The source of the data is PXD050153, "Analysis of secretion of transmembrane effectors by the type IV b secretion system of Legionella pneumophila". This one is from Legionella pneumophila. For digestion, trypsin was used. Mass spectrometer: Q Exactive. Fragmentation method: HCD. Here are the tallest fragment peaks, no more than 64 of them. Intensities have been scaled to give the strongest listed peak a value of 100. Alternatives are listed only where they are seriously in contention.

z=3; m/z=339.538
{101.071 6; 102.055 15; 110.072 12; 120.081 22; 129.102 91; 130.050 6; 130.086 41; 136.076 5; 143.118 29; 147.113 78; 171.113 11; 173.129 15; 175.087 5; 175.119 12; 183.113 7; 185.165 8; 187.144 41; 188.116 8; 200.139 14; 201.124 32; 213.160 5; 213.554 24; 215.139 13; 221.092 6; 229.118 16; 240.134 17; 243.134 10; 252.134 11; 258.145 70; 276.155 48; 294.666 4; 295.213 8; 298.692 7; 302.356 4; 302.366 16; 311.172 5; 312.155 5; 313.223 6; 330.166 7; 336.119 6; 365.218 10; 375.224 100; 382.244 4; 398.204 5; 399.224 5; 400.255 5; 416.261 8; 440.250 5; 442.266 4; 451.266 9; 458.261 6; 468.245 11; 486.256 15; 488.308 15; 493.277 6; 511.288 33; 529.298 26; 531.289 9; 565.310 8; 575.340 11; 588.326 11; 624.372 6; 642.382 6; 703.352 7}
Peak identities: imm E (102.055), y1-H2O (129.102), y1-NH3 (130.086), y1 (147.113), internal-SL-CO (173.129), b2-NH3 (183.113), internal-LV-CO (185.165), y3^2 (188.116), b2 (200.139), internal-SL (201.124), internal-LV (213.160), internal-LE-CO (215.139), internal-VE (229.118), internal-LE (243.134), y2-H2O (258.145), y2 (276.155), b3-H2O (295.213), internal-LES-H2O (312.155), b3 (313.223), internal-LES (330.166), y3 (375.224), b4 (442.266), internal-KLES (458.261), y4 (488.308), b5-H2O (511.288), b5 (529.298), y5 (575.340), b6-H2O (624.372), b6 (642.382)
Best candidate: AKLESLVEK (99%)
Calculated monoisotopic mass: 1015.5914 Da; Intensity explained: 66%; Cleavages seen: 7 of 8; Precursor neutral mass: 1015.592 Da